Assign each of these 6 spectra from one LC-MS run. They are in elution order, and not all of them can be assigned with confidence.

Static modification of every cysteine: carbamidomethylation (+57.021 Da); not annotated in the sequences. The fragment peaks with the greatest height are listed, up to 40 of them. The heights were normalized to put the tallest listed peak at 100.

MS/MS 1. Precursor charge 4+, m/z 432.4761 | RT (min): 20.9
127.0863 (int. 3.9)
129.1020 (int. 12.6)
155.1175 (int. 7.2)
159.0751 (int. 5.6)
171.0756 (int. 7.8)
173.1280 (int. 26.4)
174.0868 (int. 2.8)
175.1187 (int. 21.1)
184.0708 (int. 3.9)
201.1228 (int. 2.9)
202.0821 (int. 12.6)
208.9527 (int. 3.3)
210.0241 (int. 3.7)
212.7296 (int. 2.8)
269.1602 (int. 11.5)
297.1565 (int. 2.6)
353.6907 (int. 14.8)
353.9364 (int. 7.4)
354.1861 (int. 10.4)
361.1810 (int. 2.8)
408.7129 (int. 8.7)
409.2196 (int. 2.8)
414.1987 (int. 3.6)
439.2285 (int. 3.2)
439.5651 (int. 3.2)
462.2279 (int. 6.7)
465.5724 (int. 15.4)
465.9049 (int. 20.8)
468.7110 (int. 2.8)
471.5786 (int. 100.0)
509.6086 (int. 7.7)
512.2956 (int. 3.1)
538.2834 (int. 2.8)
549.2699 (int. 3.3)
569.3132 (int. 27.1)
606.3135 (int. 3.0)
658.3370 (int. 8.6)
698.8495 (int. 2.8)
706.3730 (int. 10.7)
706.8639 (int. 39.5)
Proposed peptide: GGSLPSRHQTHGSHLR (confidence 0.99)
Modified residues: none
From protein: Basement membrane-specific heparan sulfate proteoglycan core protein (HSPG2, P98160)
Order not fixed by the main ion series: S6-T10, S13-L15
What each peak is: 173.1280 internal SL-CO, 174.0868 a3, 175.1187 y1, 184.0708 b3-H2O, 201.1228 internal SL, 202.0821 b3, 297.1565 b4-H2O, 353.6907 y6 2+, 439.2285 y11 3+, 439.5651 y11 3+ 13C, 471.5786 y12 3+, 512.2956 y4, 538.2834 y14 3+, 569.3132 y5, 606.3135 y10-NH3 2+, 658.3370 y11 2+, 706.3730 y6, 706.8639 y12 2+

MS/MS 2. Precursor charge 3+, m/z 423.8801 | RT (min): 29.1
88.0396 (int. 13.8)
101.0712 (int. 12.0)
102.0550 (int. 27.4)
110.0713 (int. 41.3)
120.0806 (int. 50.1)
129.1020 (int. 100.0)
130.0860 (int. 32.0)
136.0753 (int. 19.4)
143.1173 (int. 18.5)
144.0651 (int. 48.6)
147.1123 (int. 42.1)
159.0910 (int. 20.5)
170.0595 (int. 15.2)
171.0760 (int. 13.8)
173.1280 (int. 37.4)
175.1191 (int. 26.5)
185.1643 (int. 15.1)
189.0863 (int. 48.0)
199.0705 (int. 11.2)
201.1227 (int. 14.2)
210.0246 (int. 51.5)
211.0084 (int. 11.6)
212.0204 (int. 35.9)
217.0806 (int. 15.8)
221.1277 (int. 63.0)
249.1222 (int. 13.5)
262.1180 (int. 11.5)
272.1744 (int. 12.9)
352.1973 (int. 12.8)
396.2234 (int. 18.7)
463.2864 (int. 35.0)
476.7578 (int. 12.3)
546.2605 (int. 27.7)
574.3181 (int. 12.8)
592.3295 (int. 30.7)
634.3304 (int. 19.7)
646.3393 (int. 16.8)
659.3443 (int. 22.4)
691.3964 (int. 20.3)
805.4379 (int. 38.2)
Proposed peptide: N(deam)TTFNVESTKK (confidence 0.99)
Modified residues: deamidation on N1
From protein: Integrin alpha-1 (ITGA1, P56199)
Order not fixed by the main ion series: N1-T2, S8-K10
What each peak is: 88.0396 a1, 102.0550 imm(E), 120.0806 imm(F), 129.1020 y1-H2O, 130.0860 y1-NH3, 147.1123 y1, 189.0863 a2, 199.0705 b2-H2O, 217.0806 b2, 463.2864 y4, 476.7578 y8 2+, 574.3181 y5-H2O, 592.3295 y5, 691.3964 y6, 805.4379 y7

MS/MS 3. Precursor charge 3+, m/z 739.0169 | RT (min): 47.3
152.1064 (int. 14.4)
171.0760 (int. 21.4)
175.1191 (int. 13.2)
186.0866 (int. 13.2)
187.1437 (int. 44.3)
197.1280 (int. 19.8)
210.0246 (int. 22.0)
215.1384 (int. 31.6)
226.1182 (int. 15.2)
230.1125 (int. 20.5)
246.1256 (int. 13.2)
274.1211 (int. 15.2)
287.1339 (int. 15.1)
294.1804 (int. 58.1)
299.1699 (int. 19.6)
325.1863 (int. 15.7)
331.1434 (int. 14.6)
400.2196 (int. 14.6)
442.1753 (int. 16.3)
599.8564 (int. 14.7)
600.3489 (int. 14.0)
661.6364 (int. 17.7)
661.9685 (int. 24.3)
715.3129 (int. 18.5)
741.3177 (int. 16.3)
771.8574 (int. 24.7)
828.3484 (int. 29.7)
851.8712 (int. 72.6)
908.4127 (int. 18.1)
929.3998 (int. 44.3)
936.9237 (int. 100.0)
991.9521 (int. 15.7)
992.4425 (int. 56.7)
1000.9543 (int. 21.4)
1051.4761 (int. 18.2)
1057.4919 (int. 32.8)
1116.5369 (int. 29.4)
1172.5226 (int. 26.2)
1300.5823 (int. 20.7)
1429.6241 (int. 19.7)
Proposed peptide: LTQGICLEQN(deam)KTSSCAEFK (confidence 0.95)
Modified residues: deamidation on N10
From protein: Hematopoietic progenitor cell antigen CD34 (CD34, P28906)
Order not fixed by the main ion series: S14-E17, F18-K19
What each peak is: 186.0866 internal QG, 187.1437 a2, 197.1280 b2-H2O, 215.1384 b2, 230.1125 internal TQ, 246.1256 internal IC-CO, 274.1211 internal IC, 287.1339 internal TQG, 294.1804 y2, 299.1699 internal QGI, 325.1863 b3-H2O, 331.1434 internal GIC, 400.2196 b4, 715.3129 y12 2+, 741.3177 y6, 771.8574 y13 2+, 828.3484 y7, 851.8712 y14 2+, 908.4127 y15 2+, 929.3998 y8, 936.9237 y16 2+, 991.9521 y17-H2O 2+, 992.4425 y17-NH3 2+, 1000.9543 y17 2+, 1051.4761 y18 2+, 1057.4919 y9, 1172.5226 y10, 1300.5823 y11, 1429.6241 y12

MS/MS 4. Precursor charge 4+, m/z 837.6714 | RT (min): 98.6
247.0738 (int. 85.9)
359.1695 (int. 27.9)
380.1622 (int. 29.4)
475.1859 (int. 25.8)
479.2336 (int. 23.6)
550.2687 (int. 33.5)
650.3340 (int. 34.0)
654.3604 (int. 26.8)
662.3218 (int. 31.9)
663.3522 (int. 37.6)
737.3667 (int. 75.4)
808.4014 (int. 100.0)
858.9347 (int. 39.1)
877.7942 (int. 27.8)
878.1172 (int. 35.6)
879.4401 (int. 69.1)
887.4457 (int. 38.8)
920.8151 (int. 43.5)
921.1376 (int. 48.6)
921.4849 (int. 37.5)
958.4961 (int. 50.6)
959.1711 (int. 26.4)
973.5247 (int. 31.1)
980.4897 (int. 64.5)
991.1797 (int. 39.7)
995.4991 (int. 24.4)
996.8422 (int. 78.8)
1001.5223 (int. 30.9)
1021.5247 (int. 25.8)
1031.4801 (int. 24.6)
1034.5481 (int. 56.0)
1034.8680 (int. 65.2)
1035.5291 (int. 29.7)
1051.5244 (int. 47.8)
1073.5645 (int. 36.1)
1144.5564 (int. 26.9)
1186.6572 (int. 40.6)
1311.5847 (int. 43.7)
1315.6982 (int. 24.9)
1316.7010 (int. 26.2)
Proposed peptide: DMIDLEANFEKIENELKEINTNQEALKR (confidence 0.90)
Modified residues: none
From protein: V-type proton ATPase 116 kDa subunit a 1 (ATP6V0A1, Q93050)
Order not fixed by the main ion series: D1-M2, A7-K17, N20-R28
What each peak is: 247.0738 b2, 475.1859 b4, 877.7942 y22 3+, 920.8151 y23 3+, 958.4961 y24 3+, 996.8422 y25 3+, 1034.5481 y26 3+, 1073.5645 y9, 1186.6572 y10, 1315.6982 y11, 1316.7010 y11 13C

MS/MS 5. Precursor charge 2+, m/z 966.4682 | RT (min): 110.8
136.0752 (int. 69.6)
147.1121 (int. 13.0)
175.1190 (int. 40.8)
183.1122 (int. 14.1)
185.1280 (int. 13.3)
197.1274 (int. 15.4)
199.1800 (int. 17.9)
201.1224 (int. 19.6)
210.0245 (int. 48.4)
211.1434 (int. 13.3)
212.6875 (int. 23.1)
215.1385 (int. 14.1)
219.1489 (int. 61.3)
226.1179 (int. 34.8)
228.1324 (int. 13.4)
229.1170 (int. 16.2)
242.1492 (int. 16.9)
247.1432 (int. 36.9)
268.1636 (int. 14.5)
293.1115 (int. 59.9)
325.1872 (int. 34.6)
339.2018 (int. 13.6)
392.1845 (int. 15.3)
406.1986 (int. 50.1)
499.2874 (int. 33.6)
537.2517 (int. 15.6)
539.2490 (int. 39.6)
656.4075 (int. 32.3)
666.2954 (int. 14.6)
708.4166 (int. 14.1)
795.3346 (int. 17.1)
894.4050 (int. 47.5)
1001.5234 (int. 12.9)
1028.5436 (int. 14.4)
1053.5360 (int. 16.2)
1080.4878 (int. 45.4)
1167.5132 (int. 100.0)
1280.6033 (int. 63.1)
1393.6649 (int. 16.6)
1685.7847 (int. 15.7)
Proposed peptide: FVYELLSWVEEMQMK (confidence 0.99)
Modified residues: none
From protein: Microtubule-actin cross-linking factor 1, isoforms 1/2/3/4/5 (MACF1, Q9UPN3)
Order not fixed by the main ion series: F1-V2, Y3-E4, M12-M14
What each peak is: 136.0752 imm(Y), 147.1121 y1, 183.1122 internal LS-H2O, 201.1224 internal LS, 219.1489 a2, 229.1170 internal VE, 247.1432 b2, 293.1115 internal YE, 406.1986 internal YEL, 537.2517 y4, 539.2490 b4, 666.2954 y5, 795.3346 y6, 894.4050 y7, 1080.4878 y8, 1167.5132 y9, 1280.6033 y10, 1685.7847 y13

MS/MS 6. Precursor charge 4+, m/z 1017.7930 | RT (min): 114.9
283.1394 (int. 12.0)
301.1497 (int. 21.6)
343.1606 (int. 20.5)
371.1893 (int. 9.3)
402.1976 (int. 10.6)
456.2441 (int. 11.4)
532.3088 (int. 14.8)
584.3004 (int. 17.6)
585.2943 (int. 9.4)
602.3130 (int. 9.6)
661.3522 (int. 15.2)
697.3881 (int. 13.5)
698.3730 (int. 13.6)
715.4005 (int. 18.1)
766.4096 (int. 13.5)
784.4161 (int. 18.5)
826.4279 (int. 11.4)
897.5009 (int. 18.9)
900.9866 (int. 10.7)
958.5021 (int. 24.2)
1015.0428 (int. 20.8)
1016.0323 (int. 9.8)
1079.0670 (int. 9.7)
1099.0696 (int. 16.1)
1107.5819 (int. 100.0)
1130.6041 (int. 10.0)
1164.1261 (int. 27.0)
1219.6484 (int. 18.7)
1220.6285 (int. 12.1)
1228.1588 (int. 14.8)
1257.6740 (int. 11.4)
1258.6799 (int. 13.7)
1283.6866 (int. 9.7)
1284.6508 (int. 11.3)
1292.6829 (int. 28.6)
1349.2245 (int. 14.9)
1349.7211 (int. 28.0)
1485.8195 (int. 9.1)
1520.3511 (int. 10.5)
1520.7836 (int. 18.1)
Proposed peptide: NSVTSLLSIIN(deam)DLLEQLGQLDTVDLNKLNEIEGTLNK (confidence 0.80); NSVTSLLSIINDLLEQLGQLDTVDLNKLNEIEGTLNK isolated at M+1 (confidence 0.10); NSVTSLLSIINDLLEQ(deam)LGQLDTVDLNKLNEIEGTLNK (confidence 0.05)
From protein: Laminin subunit gamma-1 (LAMC1, P11047)
What each peak is, assuming the first: 283.1394 b3-H2O, 301.1497 b3, 343.1606 internal DLN, 371.1893 internal LEQ, 402.1976 b4, 532.3088 y5, 584.3004 b6-H2O, 602.3130 b6, 661.3522 y6, 697.3881 b7-H2O, 698.3730 b7-NH3, 715.4005 b7, 784.4161 b8-H2O, 897.5009 b9-H2O, 900.9866 y16 2+, 958.5021 y17 2+, 1015.0428 y18 2+, 1079.0670 y19 2+, 1099.0696 y20-NH3 2+, 1107.5819 y20 2+, 1130.6041 y10, 1164.1261 y21 2+, 1219.6484 y22-NH3 2+, 1228.1588 y22 2+, 1292.6829 y23 2+, 1349.2245 y24 2+, 1349.7211 y24 2+ 13C, 1485.8195 y13, 1520.7836 y27 2+

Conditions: Sample source (organism): Homo sapiens. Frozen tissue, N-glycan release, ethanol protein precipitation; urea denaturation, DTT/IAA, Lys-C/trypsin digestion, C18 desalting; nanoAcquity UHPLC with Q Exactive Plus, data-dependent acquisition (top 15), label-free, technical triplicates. Experimental condition: material: lung tissue; clinical group: adjacent non-malignant lung tissue; method: nanoLC-MS/MS, Q Exactive Plus, data-dependent, label-free. Proteolysis was carried out with trypsin. The fragments were produced by HCD.